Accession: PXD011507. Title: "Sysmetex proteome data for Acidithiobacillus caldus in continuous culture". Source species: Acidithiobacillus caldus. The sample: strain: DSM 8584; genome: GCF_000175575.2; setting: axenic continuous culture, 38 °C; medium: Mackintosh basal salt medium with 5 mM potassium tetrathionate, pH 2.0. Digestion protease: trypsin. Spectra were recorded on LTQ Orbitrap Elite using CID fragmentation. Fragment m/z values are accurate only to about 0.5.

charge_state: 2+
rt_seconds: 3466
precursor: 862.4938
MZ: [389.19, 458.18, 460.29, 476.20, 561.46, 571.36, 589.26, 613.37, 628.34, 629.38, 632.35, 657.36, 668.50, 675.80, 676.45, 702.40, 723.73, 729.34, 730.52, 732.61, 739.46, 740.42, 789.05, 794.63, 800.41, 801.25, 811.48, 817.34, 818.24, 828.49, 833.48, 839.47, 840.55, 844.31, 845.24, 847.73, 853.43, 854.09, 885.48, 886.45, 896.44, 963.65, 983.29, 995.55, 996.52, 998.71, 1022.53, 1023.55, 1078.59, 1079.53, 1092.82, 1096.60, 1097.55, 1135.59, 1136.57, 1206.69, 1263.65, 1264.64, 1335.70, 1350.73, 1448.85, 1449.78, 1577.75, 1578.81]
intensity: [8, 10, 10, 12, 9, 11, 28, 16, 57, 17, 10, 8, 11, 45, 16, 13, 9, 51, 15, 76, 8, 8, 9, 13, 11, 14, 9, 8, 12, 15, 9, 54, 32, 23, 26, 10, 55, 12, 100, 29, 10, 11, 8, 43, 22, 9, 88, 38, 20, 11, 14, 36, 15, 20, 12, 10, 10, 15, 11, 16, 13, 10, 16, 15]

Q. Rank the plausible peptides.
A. FIISGALHGVTPAALEK (confident, 99%)

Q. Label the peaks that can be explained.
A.
mz,ion
389.19,y3
460.29,y4
628.34,y6
729.34,y7
828.49,y8
885.48,y9
1022.53,y10
1135.59,y11
1206.69,y12
1263.65,y13
632.35,y13²⁺
1350.73,y14
675.80,y14²⁺
732.61,y15²⁺
789.05,y16²⁺
589.26,b6
702.40,b7
839.47,b8
896.44,b9
995.55,b10
1096.60,b11
1264.64,b13
1335.70,b14
668.50,b14²⁺
1448.85,b15
1577.75,b16
571.36,b6-H2O
1078.59,b11-H2O
811.48,a8 or y8-NH3
853.43,prec-H2O²⁺
629.38,y6 M+1
730.52,y7 M+1
840.55,b8 M+1
886.45,y9 M+1
996.52,b10 M+1
1023.55,y10 M+1
1079.53,b11-H2O M+1
1097.55,b11 M+1
1136.57,y11 M+1
1449.78,b15 M+1
1578.81,b16 M+1

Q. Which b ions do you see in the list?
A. b6, b7, b8, b9, b10, b11, b13, b14, b15 and b16.

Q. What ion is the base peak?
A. The signal at m/z 885.48 corresponds to y9, namely the last 9 residues (GVTPAALEK), charge 1+.